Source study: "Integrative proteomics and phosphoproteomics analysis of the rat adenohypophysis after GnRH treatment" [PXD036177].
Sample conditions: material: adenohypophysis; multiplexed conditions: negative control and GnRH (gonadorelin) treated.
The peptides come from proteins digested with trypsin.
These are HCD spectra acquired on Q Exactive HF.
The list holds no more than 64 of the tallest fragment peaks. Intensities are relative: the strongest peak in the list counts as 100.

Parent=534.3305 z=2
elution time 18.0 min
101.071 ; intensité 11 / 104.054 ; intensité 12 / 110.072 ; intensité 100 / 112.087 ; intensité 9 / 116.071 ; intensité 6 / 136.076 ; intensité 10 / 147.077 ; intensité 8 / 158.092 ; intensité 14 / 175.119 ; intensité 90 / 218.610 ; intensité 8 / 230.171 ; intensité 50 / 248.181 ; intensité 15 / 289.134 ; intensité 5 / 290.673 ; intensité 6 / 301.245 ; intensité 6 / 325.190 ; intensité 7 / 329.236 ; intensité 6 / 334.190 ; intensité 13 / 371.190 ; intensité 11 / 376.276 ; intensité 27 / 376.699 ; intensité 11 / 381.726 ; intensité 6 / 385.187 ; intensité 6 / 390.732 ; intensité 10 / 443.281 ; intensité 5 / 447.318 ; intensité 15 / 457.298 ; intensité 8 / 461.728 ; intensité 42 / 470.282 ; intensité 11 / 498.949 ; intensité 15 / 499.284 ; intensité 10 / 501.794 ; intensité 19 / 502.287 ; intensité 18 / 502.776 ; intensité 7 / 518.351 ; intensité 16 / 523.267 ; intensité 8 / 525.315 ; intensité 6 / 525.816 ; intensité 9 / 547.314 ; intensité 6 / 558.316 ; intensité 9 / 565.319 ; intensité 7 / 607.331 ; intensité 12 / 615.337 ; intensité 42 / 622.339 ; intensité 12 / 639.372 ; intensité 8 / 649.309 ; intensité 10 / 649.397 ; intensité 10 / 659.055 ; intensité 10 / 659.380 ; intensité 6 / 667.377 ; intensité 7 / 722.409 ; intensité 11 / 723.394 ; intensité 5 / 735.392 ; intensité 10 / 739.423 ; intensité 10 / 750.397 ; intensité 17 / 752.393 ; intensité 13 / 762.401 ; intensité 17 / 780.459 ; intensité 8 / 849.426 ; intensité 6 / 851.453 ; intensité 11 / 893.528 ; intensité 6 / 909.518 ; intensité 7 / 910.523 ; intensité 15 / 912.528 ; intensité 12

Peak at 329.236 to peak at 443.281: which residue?
The two peaks differ by 114.045; this matches asparagine (N), residue mass 114.043.

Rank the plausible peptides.
[+229.1629]-VNHSLLR, 0.90

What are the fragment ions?
mz,ion
110.072,imm. H
112.087,imm. R-NH3
158.092,y1-NH3
175.119,y1
230.171,whole tag
301.245,a1
329.236,b1
334.190,b4++
381.726,b5-H2O++
390.732,b5++
443.281,b2
525.816,precursor-NH3++
667.377,b4
739.423,y6
780.459,b5

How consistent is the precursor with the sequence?
+1.3 ppm, based on a calculated m/z of 534.3298.

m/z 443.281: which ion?
mz=443.281; ion=b2; description=the first 2 residues (VN), charge 1+